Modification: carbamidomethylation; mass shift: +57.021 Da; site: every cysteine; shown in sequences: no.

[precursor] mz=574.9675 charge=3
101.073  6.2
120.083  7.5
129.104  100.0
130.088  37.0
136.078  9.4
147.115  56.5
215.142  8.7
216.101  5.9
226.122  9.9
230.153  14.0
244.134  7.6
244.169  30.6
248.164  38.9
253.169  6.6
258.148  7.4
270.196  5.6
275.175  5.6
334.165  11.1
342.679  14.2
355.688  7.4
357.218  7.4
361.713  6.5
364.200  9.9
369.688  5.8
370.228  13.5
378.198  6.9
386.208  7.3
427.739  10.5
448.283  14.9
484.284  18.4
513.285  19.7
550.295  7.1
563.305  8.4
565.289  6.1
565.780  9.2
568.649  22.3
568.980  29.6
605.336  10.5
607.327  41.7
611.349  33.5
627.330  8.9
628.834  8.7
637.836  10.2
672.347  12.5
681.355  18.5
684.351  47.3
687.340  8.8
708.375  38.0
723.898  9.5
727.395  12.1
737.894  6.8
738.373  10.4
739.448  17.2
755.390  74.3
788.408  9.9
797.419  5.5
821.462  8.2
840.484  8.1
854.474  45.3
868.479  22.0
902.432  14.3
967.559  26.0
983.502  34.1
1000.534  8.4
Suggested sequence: KVEDTNTNLTGFQQK, near certain, 99%
Modifications: none | Elemental formula: C73H119N21O27 | Calculated monoisotopic mass: 1721.8584 Da | Explained intensity: 30% | Cleavages seen: 7 of 14 | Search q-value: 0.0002 | Source protein: Peptidoglycan hydrolase (RAK27_04775, A0AAW9K3L9) | Protein's organism: Carnobacterium maltaromaticum
Ions assigned:
- 101.073: imm(Q)
- 120.083: imm(F)
- 129.104: y1-H2O
- 130.088: y1-NH3
- 147.115: y1
- 258.148: y2-NH3
- 275.175: y2
- 357.218: b3
- 386.208: y3-NH3
- 607.327: y5
- 687.340: b6
- 708.375: y6
- 821.462: y7
- 902.432: b8
Likely interfering peptide: IRQDNGALDKYSITK (3+), giving y2 248.164, b2 270.196, y4 448.283, b4 513.285, y5 611.349, b5 627.330, b6 684.351, y6 739.448, b7 755.390, y7 854.474, b8 868.479, y8 967.559, b9 983.502

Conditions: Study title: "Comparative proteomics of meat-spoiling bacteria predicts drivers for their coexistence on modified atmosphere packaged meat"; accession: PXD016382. Sample conditions: material: bacterial cells; medium: meat simulation medium; time: exponential growth phase. Protein digestion was performed with trypsin. Instrument: Q Exactive HF-X; fragmentation: HCD.